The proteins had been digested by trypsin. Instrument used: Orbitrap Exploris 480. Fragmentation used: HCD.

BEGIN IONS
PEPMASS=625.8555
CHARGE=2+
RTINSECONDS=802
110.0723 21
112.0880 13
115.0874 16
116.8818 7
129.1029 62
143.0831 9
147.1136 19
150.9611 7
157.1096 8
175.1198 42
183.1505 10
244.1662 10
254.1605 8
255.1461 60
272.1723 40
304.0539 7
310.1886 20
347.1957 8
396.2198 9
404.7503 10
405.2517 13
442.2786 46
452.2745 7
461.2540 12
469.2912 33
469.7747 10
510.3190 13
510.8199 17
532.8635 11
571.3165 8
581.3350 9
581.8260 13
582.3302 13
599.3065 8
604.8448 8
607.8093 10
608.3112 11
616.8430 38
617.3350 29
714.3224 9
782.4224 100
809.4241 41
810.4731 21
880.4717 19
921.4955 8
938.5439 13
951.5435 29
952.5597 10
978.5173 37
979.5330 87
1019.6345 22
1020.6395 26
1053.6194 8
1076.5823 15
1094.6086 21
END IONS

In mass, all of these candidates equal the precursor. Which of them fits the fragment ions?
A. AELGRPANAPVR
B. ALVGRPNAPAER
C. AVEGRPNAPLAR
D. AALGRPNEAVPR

It is D, AALGRPNEAVPR. Matched b and y ions per candidate: 5 for A, 2 for B, 3 for C and 11 for D.

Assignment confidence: 0.99
What each peak is:
m/z 112.0880: imm(R-NH3)
m/z 115.0874: a2+
m/z 143.0831: b2+
m/z 157.1096: y1-H2O+
m/z 175.1198: y1+
m/z 254.1605: y2-H2O+
m/z 255.1461: y2-NH3+
m/z 272.1723: y2+
m/z 442.2786: y4+
m/z 461.2540: y8-NH3++
m/z 469.2912: b5+
m/z 571.3165: y5+
m/z 581.3350: y11-H2O++
m/z 581.8260: y11-NH3++
m/z 582.3302: y11-NH3++ isotope
m/z 616.8430: p-H2O++
m/z 617.3350: p-NH3++
m/z 782.4224: y7+
m/z 809.4241: b8+
m/z 880.4717: b9+
m/z 921.4955: y8-NH3+
m/z 951.5435: a10+
m/z 978.5173: y9-NH3+
m/z 979.5330: b10+
m/z 1076.5823: b11+